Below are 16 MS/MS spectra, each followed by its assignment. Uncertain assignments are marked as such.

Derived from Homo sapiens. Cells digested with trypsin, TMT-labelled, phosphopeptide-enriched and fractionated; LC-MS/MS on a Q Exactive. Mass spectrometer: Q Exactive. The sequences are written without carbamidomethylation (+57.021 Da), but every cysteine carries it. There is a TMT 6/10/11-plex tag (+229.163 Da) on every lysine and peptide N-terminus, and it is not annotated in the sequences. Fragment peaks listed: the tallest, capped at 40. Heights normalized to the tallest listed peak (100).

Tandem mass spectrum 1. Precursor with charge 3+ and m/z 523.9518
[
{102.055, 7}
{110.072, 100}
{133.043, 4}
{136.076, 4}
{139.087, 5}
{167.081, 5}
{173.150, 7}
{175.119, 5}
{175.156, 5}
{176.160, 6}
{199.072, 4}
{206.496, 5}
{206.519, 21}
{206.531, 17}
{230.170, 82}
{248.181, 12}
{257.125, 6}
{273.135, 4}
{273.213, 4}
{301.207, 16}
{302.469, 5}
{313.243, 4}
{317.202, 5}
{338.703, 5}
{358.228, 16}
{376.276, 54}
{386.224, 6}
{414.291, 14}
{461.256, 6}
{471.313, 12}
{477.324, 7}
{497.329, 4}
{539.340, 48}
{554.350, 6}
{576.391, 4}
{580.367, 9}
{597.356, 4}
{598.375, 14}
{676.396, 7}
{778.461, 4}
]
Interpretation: ALTT[Phospho]PTHYK
Posterior probability: 50%
Close rivals: ALT[Phospho]TPTHYK (prob. 40%); ALTTPT[Phospho]HYK (prob. 5%)
Taxon: Homo sapiens
Fragment assignments, taking the likeliest candidate: 376.276 = y1, 539.340 = y2, 676.396 = y3, 338.703 = y3^2+, 301.207 = b1, 414.291 = b2, 497.329 = b3-H2O, 598.375 = b4-H3PO4, 273.213 = a1, 110.072 = imm H, 136.076 = imm Y, 230.170 = tag ion

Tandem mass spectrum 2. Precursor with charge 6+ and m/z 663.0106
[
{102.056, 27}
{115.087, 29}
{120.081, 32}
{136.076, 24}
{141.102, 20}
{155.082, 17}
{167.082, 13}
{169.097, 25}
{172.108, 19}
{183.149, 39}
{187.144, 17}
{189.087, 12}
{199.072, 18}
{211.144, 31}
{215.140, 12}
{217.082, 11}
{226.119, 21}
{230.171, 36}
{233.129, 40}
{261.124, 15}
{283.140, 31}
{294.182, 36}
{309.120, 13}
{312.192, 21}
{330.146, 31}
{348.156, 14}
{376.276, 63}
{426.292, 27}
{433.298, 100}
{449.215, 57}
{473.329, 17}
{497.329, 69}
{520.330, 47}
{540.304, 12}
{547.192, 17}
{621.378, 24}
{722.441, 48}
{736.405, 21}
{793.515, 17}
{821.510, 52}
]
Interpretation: not identified

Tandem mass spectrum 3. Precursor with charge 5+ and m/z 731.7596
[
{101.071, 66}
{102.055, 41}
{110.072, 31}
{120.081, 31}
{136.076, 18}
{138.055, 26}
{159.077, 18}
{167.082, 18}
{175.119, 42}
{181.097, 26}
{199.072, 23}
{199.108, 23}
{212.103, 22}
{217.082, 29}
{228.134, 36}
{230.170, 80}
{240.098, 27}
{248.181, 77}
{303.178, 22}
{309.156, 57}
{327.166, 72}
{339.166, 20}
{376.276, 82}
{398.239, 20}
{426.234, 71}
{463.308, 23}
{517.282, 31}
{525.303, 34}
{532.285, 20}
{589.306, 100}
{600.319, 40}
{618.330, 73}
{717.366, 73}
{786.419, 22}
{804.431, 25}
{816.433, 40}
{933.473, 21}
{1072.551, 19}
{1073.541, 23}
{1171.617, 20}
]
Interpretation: not identified

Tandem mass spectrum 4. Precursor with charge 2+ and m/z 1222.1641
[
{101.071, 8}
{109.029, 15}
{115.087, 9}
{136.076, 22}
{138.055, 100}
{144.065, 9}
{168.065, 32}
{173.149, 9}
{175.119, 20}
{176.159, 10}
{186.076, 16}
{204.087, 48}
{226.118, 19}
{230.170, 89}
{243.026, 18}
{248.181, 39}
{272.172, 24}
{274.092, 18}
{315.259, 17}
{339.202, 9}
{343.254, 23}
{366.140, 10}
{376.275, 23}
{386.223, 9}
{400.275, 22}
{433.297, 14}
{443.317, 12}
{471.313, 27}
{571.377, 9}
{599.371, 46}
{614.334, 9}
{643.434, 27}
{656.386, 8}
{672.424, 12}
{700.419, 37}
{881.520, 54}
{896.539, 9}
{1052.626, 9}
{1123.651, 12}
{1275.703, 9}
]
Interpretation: LGAQTPVGVS[Phospho]TLEPGQTLLPR
Posterior probability: 50%
Close rivals: LGAQTPVGVST[Phospho]LEPGQTLLPR (prob. 45%)
Taxon: Homo sapiens
Fragment assignments, taking the likeliest candidate: 175.119 = y1, 272.172 = y2, 881.520 = y8, 1123.651 = y10, 343.254 = b1, 400.275 = b2, 471.313 = b3, 599.371 = b4, 700.419 = b5, 896.539 = b7, 1052.626 = b9, 315.259 = a1, 443.317 = a3, 571.377 = a4, 672.424 = a5, 101.071 = imm Q, 230.170 = tag ion

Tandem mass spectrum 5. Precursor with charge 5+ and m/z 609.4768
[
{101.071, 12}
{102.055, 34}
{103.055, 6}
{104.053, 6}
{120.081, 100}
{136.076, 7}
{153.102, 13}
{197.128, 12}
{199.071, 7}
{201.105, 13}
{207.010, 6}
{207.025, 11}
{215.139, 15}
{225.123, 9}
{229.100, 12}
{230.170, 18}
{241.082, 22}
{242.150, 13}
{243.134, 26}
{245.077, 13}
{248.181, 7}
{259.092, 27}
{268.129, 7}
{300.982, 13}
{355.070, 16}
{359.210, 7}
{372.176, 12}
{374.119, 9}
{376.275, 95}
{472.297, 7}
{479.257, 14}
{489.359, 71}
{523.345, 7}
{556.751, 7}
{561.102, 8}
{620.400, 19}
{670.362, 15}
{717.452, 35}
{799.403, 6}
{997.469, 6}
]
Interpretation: no reliable match

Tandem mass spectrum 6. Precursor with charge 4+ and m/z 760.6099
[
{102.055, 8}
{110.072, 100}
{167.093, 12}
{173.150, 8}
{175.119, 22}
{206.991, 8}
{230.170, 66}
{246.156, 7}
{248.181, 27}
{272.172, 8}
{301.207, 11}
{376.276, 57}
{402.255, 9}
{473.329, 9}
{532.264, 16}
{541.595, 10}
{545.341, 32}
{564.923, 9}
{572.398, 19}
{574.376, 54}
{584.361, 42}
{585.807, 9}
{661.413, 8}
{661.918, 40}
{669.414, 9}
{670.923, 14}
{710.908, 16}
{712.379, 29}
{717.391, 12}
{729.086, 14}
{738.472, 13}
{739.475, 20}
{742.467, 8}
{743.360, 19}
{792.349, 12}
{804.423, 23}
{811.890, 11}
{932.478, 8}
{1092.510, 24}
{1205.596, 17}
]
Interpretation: unidentified

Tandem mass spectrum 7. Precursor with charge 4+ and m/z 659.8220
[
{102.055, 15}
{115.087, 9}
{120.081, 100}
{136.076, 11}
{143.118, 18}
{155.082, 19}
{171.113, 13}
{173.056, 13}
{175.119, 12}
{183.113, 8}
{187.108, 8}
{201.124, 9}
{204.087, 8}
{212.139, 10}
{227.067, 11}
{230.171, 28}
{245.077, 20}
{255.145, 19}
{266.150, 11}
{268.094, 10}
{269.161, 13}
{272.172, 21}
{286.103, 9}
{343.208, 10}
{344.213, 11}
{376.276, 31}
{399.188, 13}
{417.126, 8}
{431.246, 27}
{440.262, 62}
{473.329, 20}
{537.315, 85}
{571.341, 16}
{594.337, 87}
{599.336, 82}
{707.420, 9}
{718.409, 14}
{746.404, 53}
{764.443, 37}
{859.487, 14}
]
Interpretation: unknown

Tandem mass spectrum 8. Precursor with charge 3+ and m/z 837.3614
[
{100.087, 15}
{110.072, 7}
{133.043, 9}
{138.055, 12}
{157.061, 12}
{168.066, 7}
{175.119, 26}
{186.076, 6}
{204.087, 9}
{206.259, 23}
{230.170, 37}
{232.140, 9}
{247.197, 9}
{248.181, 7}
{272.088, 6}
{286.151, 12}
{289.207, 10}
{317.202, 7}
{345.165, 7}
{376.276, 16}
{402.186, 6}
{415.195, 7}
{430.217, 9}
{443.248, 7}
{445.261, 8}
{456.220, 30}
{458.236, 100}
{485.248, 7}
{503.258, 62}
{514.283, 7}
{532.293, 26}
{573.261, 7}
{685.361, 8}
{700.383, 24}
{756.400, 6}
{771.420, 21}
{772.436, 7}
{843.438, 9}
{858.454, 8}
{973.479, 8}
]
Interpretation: no reliable match

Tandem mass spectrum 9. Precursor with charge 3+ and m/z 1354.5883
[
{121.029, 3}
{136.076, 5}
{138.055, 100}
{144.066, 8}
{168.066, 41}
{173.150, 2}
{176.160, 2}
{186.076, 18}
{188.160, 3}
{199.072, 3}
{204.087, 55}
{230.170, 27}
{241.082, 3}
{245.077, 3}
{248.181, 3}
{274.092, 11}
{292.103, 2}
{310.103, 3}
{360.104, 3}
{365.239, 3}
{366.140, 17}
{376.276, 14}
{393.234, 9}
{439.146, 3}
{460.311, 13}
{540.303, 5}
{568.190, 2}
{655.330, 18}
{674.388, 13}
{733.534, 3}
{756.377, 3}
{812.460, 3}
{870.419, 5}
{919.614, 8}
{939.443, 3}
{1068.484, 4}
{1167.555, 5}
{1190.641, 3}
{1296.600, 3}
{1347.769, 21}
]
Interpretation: YFDTNS[Phospho]EVEEES[Phospho]EEDEDYIPSEDWKK selected as M+2
Posterior probability: 90%
Close rivals: YFDTNS[Phospho]EVEEESEEDEDY[Phospho]IPSEDWKK selected as M+2 (prob. 5%)
Calculated monoisotopic mass: 4058.7368 Da
Taxon: Homo sapiens
Fragment assignments, taking the likeliest candidate: 376.276 = y1, 733.534 = y2, 919.614 = y3, 460.311 = y3^2+, 1347.769 = y7, 674.388 = y7^2+, 812.460 = y9^2+, 393.234 = b1, 540.303 = b2, 655.330 = b3, 756.377 = b4, 870.419 = b5, 939.443 = b6-H3PO4, 1068.484 = b7-H3PO4, 1167.555 = b8-H3PO4, 1296.600 = b9-H3PO4, 365.239 = a1, 360.104 = int DED, 136.076 = imm Y, 230.170 = tag ion

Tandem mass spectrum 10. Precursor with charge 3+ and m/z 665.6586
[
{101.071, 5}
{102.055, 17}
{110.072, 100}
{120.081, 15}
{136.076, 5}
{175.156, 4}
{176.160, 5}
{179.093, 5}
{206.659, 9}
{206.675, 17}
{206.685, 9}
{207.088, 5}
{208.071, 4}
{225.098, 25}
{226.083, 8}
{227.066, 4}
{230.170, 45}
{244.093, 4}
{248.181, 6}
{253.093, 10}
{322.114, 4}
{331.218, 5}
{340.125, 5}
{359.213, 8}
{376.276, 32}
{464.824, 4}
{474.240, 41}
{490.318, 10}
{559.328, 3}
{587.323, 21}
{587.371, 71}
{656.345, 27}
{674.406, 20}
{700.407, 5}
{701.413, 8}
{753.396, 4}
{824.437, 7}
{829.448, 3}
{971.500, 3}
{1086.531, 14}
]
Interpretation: EDLS[Phospho]PAFDHSPNK
Posterior probability: 99%
Calculated monoisotopic mass: 1993.9552 Da
Taxon: Homo sapiens
Fragment assignments: 376.276 = y1, 490.318 = y2, 587.371 = y3, 674.406 = y4, 359.213 = b1, 474.240 = b2, 587.323 = b3, 656.345 = b4-H3PO4, 753.396 = b5-H3PO4, 824.437 = b6-H3PO4, 971.500 = b7-H3PO4, 1086.531 = b8-H3PO4, 331.218 = a1, 559.328 = a3, 207.088 = int HS-H2O, 225.098 = int HS, 253.093 = int DH, 322.114 = int DHS-H2O, 340.125 = int DHS, 102.055 = imm E, 110.072 = imm H, 120.081 = imm F, 230.170 = tag ion

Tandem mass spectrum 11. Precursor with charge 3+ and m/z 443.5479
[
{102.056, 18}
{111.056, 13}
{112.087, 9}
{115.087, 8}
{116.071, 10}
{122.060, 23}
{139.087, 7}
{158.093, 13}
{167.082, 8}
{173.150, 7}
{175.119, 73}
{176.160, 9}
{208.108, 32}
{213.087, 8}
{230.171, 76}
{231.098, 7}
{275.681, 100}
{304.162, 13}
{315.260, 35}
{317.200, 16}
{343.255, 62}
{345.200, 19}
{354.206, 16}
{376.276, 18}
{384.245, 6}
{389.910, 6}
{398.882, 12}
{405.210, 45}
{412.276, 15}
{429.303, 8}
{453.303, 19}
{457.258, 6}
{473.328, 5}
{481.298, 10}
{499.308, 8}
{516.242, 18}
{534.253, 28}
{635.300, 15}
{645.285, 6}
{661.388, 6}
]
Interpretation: ISS[Phospho]PTETER
Posterior probability: 60%
Close rivals: IS[Phospho]SPTETER (prob. 35%)
Taxon: Homo sapiens
Fragment assignments, taking the likeliest candidate: 175.119 = y1, 304.162 = y2, 405.210 = y3, 534.253 = y4, 635.300 = y5, 343.255 = b1, 158.093 = y1-NH3, 516.242 = y4-H2O, 412.276 = b2-H2O, 499.308 = b3-H3PO4, 315.260 = a1, 102.056 = imm E, 112.087 = imm R-NH3, 230.171 = tag ion

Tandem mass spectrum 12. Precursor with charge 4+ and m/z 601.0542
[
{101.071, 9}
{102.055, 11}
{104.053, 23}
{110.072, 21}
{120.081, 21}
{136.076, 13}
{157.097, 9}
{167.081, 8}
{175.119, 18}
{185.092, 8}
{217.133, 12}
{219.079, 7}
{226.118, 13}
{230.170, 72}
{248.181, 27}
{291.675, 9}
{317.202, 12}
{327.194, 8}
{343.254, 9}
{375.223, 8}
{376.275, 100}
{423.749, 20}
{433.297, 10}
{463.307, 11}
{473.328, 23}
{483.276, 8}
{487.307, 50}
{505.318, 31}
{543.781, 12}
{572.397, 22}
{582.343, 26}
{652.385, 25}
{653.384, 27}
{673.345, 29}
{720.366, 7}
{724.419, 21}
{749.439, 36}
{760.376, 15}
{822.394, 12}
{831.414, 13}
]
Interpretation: unidentified

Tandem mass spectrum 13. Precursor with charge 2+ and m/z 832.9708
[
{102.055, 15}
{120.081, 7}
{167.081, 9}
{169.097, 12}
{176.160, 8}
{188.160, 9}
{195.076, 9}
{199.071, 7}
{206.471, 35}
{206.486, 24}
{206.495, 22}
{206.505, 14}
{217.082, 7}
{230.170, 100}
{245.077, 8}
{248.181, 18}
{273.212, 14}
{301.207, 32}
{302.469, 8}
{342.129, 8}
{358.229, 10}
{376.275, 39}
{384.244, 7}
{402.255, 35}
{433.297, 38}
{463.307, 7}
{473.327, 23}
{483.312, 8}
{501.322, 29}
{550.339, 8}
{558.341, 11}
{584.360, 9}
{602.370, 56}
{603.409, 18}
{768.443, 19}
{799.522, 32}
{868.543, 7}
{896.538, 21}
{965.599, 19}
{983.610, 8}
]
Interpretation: unidentified

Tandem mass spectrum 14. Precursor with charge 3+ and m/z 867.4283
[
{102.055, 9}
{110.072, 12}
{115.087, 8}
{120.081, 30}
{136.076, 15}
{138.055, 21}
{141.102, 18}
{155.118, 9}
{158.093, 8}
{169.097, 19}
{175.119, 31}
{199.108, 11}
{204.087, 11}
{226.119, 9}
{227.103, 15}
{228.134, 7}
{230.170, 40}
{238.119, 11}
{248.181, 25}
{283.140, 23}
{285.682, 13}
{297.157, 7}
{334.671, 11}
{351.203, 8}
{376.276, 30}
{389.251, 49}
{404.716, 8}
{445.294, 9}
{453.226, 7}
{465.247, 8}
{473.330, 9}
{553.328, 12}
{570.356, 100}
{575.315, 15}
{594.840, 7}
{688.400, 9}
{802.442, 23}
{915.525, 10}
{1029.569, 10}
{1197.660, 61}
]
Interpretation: unassigned

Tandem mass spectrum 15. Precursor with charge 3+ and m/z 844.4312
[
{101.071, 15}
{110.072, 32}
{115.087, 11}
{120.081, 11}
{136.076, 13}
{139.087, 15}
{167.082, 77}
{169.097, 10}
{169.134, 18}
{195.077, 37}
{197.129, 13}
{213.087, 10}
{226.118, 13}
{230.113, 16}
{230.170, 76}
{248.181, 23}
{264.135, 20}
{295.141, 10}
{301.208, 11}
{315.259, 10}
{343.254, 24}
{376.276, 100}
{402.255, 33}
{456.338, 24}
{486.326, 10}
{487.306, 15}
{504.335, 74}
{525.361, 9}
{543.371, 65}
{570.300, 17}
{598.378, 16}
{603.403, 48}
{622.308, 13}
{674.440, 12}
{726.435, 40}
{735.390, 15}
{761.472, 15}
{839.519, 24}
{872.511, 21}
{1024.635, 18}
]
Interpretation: none found

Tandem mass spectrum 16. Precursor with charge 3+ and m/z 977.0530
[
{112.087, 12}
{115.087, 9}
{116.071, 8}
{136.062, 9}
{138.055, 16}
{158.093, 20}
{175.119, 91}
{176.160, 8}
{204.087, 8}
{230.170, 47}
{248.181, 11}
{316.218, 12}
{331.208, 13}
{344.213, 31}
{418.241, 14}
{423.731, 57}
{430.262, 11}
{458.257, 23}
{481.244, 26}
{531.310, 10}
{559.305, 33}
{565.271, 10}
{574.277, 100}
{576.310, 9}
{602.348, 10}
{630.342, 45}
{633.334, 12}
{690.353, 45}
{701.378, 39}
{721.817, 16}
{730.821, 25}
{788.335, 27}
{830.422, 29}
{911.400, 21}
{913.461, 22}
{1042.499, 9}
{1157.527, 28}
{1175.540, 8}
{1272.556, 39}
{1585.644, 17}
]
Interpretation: NNTAAET[Phospho]EDDES[Phospho]DGEDRGGGTSGVR selected as M+1
Posterior probability: 99%
Calculated monoisotopic mass: 2927.1294 Da
Fragment assignments: 175.119 = y1, 331.208 = y3, 418.241 = y4, 576.310 = y6, 633.334 = y7, 690.353 = y8, 423.731 = y9^2+, 481.244 = y10^2+, 574.277 = y12^2+, 344.213 = b1, 458.257 = b2, 559.305 = b3, 630.342 = b4, 701.378 = b5, 830.422 = b6, 158.093 = y1-NH3, 565.271 = y12-H2O^2+, 730.821 = y15-H3PO4^2+, 788.335 = y16-H3PO4^2+, 913.461 = b7-H3PO4, 1042.499 = b8-H3PO4, 1157.527 = b9-H3PO4, 1272.556 = b10-H3PO4, 316.218 = a1, 430.262 = a2, 531.310 = a3, 602.348 = a4, 112.087 = imm R-NH3, 230.170 = tag ion